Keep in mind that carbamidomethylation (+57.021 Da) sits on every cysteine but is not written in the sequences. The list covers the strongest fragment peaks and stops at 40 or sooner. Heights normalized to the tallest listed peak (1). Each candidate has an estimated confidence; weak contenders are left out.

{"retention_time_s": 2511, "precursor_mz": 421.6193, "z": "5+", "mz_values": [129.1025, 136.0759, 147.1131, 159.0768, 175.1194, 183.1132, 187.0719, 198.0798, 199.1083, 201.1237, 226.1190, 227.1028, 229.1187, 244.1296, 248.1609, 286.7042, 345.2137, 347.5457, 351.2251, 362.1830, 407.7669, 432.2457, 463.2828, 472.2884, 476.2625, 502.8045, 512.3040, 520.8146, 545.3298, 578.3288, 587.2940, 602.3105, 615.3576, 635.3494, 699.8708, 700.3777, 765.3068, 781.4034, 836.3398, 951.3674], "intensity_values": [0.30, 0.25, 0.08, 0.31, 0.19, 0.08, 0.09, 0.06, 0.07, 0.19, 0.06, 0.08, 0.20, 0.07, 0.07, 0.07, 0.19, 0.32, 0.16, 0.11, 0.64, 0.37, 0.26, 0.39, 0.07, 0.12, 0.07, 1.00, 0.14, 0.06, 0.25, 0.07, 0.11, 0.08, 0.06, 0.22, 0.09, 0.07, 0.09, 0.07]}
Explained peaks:
| m/z | ion |
|---|---|
| 175.12 | y1 |
| 286.70 | y4^2+ |
| 351.23 | y5^2+ |
| 407.77 | y6^2+ |
| 472.29 | y7^2+ |
| 520.81 | y8^2+ |
| 347.55 | y8^3+ |
| 578.33 | y9^2+ |
| 635.35 | y10^2+ |
| 699.87 | y11^2+ |
| 781.40 | y12^2+ |
| 602.31 | y14^3+ |
| 229.12 | b2 |
| 463.28 | y7-18^2+ |
| 512.30 | y8-17^2+ |
| 201.12 | a2 |
| 159.08 | int DA-28 |
| 187.07 | int DA |
| 199.11 | int PE-28 |
| 227.10 | int PE |
| 244.13 | int DK |
| 136.08 | immonium Y |
Rank 1: LDADKYENDPELEKIRR
Estimated confidence: 99%
Runners-up: none
Molecular formula: C90H146N26O32
Calculated mass: 2103.0596 Da
Share of listed intensity explained: 66%
Precursor neutral mass: 2103.060 Da
Order not shown by the fragments: L1-D2, D4-K5, K14-R16

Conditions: The sample was prepared from Homo sapiens. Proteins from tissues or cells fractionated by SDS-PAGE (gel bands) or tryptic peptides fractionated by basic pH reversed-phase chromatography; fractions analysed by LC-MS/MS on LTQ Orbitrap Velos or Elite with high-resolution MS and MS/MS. Experimental condition: clinical group: histologically normal; time: fetal; material: liver; extract: basic reversed-phase peptide fractionation; method: basic reversed-phase fractionation, LTQ Orbitrap Elite; fraction: 11. For digestion, trypsin was used. Dissociation method: HCD.